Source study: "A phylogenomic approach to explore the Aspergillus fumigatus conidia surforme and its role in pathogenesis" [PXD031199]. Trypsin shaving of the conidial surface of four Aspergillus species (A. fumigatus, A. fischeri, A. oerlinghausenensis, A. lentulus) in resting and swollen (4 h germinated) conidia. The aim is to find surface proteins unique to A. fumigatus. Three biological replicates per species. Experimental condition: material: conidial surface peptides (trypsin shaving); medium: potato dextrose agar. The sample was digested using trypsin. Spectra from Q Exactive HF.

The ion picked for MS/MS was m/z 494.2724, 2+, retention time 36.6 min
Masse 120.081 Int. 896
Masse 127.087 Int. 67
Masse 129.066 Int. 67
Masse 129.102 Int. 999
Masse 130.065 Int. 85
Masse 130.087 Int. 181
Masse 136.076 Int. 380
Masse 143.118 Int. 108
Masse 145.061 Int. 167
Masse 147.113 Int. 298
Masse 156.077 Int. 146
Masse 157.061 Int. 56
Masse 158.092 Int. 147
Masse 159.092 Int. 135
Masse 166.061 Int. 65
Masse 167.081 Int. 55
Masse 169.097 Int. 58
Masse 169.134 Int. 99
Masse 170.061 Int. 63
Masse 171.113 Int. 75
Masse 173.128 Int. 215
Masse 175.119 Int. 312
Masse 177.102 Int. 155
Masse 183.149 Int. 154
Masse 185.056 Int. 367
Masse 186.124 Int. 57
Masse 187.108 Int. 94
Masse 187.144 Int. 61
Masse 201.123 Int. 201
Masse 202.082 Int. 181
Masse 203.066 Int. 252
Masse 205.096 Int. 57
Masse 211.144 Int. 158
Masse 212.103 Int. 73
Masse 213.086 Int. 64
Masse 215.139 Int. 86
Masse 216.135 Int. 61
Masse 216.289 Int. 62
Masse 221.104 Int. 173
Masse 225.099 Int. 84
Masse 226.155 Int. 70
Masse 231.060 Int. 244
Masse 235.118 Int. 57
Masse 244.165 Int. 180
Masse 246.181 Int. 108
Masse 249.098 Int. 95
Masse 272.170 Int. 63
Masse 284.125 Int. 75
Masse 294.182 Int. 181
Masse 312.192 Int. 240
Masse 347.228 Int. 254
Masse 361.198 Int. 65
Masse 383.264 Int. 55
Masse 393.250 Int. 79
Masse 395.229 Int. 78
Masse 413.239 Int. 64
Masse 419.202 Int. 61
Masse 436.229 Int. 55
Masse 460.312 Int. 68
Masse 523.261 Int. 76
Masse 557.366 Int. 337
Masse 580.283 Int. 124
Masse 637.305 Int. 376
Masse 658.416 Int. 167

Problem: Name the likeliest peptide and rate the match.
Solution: DDVTPITVK
How sure: 99%

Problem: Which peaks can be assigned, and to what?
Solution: 129.102 = y1-H2O; 557.366 = y5; 147.113 = y1; 347.228 = y3; 203.066 = a2; 231.060 = b2; 130.087 = y1-NH3; 658.416 = y6; 246.181 = y2; 460.312 = y4

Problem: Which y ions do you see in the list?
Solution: y1, y2, y3, y4, y5 and y6.

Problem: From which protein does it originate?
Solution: 1,3-beta-glucanosyltransferase gel1 (gel1, P0C7S9, Aspergillus fumigatus), residues 27 to 35 (not unique: other genes encoding it, 3).

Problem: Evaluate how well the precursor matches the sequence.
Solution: Referenced to the computed m/z of 494.2715, the error is +1.8 ppm.

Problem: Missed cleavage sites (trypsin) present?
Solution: Count: 0.